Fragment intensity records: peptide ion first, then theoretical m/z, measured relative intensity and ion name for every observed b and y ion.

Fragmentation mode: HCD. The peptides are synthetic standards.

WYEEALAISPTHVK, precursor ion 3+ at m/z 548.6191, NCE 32
(147.113, 8) (y1+)
(246.181, 5) (y2+)
(291.174, 28) (y5++)
(334.690, 23) (y6++)
(350.150, 8) (b2+)
(383.240, 15) (y3+)
(391.232, 4) (y7++)
(426.751, 2) (y8++)
(479.193, 6) (b3+)
(483.293, 1) (y9++)
(484.288, 12) (y4+)
(518.811, 1) (y10++)
(581.341, 74) (y5+)
(608.235, 5) (b4+)
(647.854, 1) (y12++)
(668.373, 100) (y6+)
(679.272, 16) (b5+)
(699.838, 1) (b12++)
(749.372, 1) (b13++)
(781.457, 36) (y7+)
(792.356, 10) (b6+)
(852.494, 30) (y8+)
(863.393, 10) (b7+)
(965.578, 5) (y9+)
(1036.615, 3) (y10+)
(1165.658, 2) (y11+)

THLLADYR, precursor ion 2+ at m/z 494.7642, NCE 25
(175.119, 2) (y1+)
(239.114, 83) (b2+)
(338.182, 91) (y2+)
(352.198, 43) (b3+)
(444.240, 24) (y7++)
(453.209, 4) (y3+)
(465.282, 8) (b4+)
(524.246, 15) (y4+)
(536.319, 4) (b5+)
(637.330, 51) (y5+)
(651.346, 39) (b6+)
(750.414, 100) (y6+)
(814.409, 1) (b7+)

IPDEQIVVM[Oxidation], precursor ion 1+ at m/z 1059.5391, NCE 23
(166.053, 1) (y1+)
(211.144, 1) (b2+)
(265.122, 2) (y2+)
(364.190, 2) (y3+)
(455.214, 2) (b4+)
(477.274, 4) (y4+)
(583.272, 31) (b5+)
(605.333, 4) (y5+)
(696.356, 65) (b6+)
(734.375, 2) (y6+)
(795.425, 100) (b7+)
(894.493, 94) (b8+)
(946.455, 6) (y8+)

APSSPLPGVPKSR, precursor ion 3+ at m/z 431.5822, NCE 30
(169.097, 14) (b2+)
(175.119, 6) (y1+)
(244.153, 33) (y4++)
(256.129, 4) (b3+)
(262.151, 4) (y2+)
(293.687, 1) (y5++)
(343.161, 3) (b4+)
(370.724, 70) (y7++)
(390.246, 8) (y3+)
(427.266, 7) (y8++)
(440.214, 2) (b5+)
(475.793, 16) (y9++)
(487.299, 74) (y4+)
(519.309, 14) (y10++)
(553.298, 5) (b6+)
(562.825, 13) (y11++)
(586.367, 2) (y5+)
(611.351, 3) (y12++)
(643.389, 13) (y6+)
(707.372, 6) (b8+)
(740.441, 100) (y7+)
(853.525, 5) (y8+)
(950.578, 5) (y9+)
(1124.642, 1) (y11+)

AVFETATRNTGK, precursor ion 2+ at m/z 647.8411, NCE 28
(147.113, 5) (y1+)
(171.113, 20) (b2+)
(204.134, 8) (y2+)
(305.182, 4) (y3+)
(318.181, 10) (b3+)
(419.225, 6) (y4+)
(424.733, 6) (y8++)
(447.224, 4) (b4+)
(489.254, 13) (y9++)
(548.271, 2) (b5+)
(562.788, 100) (y10++)
(575.326, 6) (y5+)
(612.323, 11) (y11++)
(676.374, 16) (y6+)
(720.356, 3) (b7+)
(747.411, 24) (y7+)
(848.458, 48) (y8+)
(876.457, 3) (b8+)
(977.501, 34) (y9+)
(990.500, 5) (b9+)
(1091.548, 9) (b10+)
(1124.569, 42) (y10+)
(1148.569, 8) (b11+)

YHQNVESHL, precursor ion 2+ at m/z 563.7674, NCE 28
(269.161, 19) (y2+)
(301.130, 100) (b2+)
(356.193, 17) (y3+)
(429.188, 19) (b3+)
(482.236, 79) (y8++)
(485.235, 9) (y4+)
(498.220, 27) (b8++)
(543.231, 4) (b4+)
(584.304, 6) (y5+)
(642.299, 8) (b5+)
(698.347, 23) (y6+)
(771.342, 12) (b6+)
(826.405, 70) (y7+)
(858.374, 16) (b7+)

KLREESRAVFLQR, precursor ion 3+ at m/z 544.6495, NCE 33
(175.119, 54) (y1+)
(242.186, 2) (b2+)
(303.178, 5) (y2+)
(372.206, 1) (b6++)
(398.287, 4) (b3+)
(416.262, 8) (y3+)
(445.272, 2) (y7++)
(450.257, 18) (b7++)
(485.775, 3) (b8++)
(488.788, 100) (y8++)
(527.330, 8) (b4+)
(535.309, 8) (b9++)
(553.309, 12) (y9++)
(563.330, 22) (y4+)
(608.844, 20) (b10++)
(617.831, 14) (y10++)
(656.373, 29) (b5+)
(662.398, 9) (y5+)
(665.385, 20) (b11++)
(695.881, 2) (y11++)
(729.415, 27) (b12++)
(733.436, 16) (y6+)
(743.405, 3) (b6+)

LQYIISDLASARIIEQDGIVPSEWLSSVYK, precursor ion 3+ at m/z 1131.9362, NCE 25
(147.113, 5) (y1+)
(242.150, 64) (b2+)
(310.176, 9) (y2+)
(405.213, 67) (b3+)
(409.245, 5) (y3+)
(496.277, 5) (y4+)
(518.297, 26) (b4+)
(583.309, 11) (y5+)
(598.303, 18) (y10++)
(631.381, 6) (b5+)
(647.838, 7) (y11++)
(696.393, 6) (y6+)
(722.912, 3) (b13++)
(833.440, 4) (b7+)
(882.472, 7) (y7+)
(994.028, 12) (b18++)
(1011.515, 4) (y8+)
(1017.562, 4) (b9+)
(1098.547, 5) (y9+)
(1100.105, 3) (b20++)
(1110.089, 7) (y19++)
(1145.608, 5) (y20++)
(1175.631, 3) (b11+)
(1189.124, 5) (y21++)
(1195.599, 100) (y10+)
(1224.642, 6) (y22++)
(1281.184, 4) (y23++)
(1294.668, 29) (y11+)
(1338.698, 5) (y24++)
(1382.214, 15) (y25++)
(1438.756, 14) (y26++)
(1464.773, 9) (y13+)
(1495.298, 6) (y27++)
(1557.900, 7) (b14+)
(1576.829, 6) (y28++)
(1579.800, 4) (y14+)

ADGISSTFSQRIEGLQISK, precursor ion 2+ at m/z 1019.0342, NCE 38
(147.113, 34) (y1+)
(187.071, 28) (b2+)
(234.145, 100) (y2+)
(244.093, 92) (b3+)
(347.229, 33) (y3+)
(357.177, 14) (b4+)
(444.209, 9) (b5+)
(475.287, 12) (y4+)
(588.372, 3) (y5+)
(645.393, 18) (y6+)
(774.436, 3) (y7+)
(840.949, 4) (y15++)
(926.002, 9) (y17++)
(1043.621, 12) (y9+)
(1150.549, 14) (b11+)
(1171.679, 4) (y10+)
(1258.711, 24) (y11+)
(1263.633, 12) (b12+)
(1392.675, 10) (b13+)
(1405.780, 15) (y12+)
(1449.697, 9) (b14+)
(1506.828, 12) (y13+)
(1562.781, 9) (b15+)
(1593.859, 5) (y14+)
(1680.891, 11) (y15+)
(1690.839, 4) (b16+)

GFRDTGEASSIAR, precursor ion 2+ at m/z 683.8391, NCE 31
(175.119, 100) (y1+)
(205.097, 17) (b2+)
(246.156, 7) (y2+)
(361.198, 25) (b3+)
(446.272, 9) (y4+)
(476.225, 47) (b4+)
(533.304, 17) (y5+)
(577.273, 86) (b5+)
(604.341, 65) (y6+)
(634.294, 19) (b6+)
(733.384, 12) (y7+)
(763.337, 49) (b7+)
(790.405, 39) (y8+)
(834.374, 10) (b8+)
(891.453, 72) (y9+)
(1006.480, 84) (y10+)
(1008.438, 32) (b10+)
(1121.522, 31) (b11+)
(1192.559, 50) (b12+)

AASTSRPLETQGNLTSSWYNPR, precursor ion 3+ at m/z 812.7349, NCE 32
(143.081, 20) (b2+)
(175.119, 7) (y1+)
(230.114, 16) (b3+)
(272.172, 36) (y2+)
(331.161, 1) (b4+)
(386.215, 25) (y3+)
(457.241, 2) (b9++)
(507.764, 3) (b10++)
(549.278, 42) (y4+)
(571.794, 3) (b11++)
(574.294, 29) (b6+)
(600.304, 11) (b12++)
(657.326, 10) (b13++)
(713.868, 18) (b14++)
(735.357, 35) (y5+)
(764.392, 5) (b15++)
(784.431, 13) (b8+)
(822.389, 45) (y6+)
(909.421, 83) (y7+)
(913.474, 37) (b9+)
(1010.469, 100) (y8+)
(1014.521, 15) (b10+)
(1053.522, 3) (y18++)
(1104.046, 2) (y19++)
(1123.553, 16) (y9+)
(1142.580, 15) (b11+)
(1147.562, 10) (y20++)
(1199.601, 11) (b12+)
(1237.596, 7) (y10+)
(1294.617, 15) (y11+)
(1313.644, 16) (b13+)
(1422.676, 1) (y12+)
(1426.729, 4) (b14+)

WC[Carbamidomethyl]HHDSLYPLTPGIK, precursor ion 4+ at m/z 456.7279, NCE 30
(147.113, 23) (y1+)
(207.639, 29) (y4++)
(260.197, 14) (y2+)
(317.218, 18) (y3+)
(363.231, 7) (y7++)
(412.151, 17) (b6++)
(414.271, 100) (y4+)
(468.693, 45) (b7++)
(515.319, 36) (y5+)
(550.224, 92) (b8++)
(598.751, 28) (b9++)
(628.403, 7) (y6+)
(655.293, 2) (b10++)
(725.456, 4) (y7+)
(736.262, 2) (b5+)
(823.294, 7) (b6+)
(936.378, 20) (b7+)
(1099.441, 26) (b8+)

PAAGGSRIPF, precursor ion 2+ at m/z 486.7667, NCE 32
(166.086, 1) (y1+)
(169.097, 41) (b2+)
(240.134, 10) (b3+)
(263.139, 12) (y2+)
(297.156, 2) (b4+)
(299.159, 3) (b7++)
(354.177, 1) (b5+)
(355.701, 2) (b8++)
(376.223, 1) (y3+)
(402.722, 1) (y8++)
(404.227, 1) (b9++)
(441.209, 1) (b6+)
(532.324, 1) (y4+)
(597.310, 5) (b7+)
(619.356, 2) (y5+)
(676.378, 8) (y6+)
(710.394, 5) (b8+)
(733.399, 41) (y7+)
(804.436, 100) (y8+)
(875.473, 74) (y9+)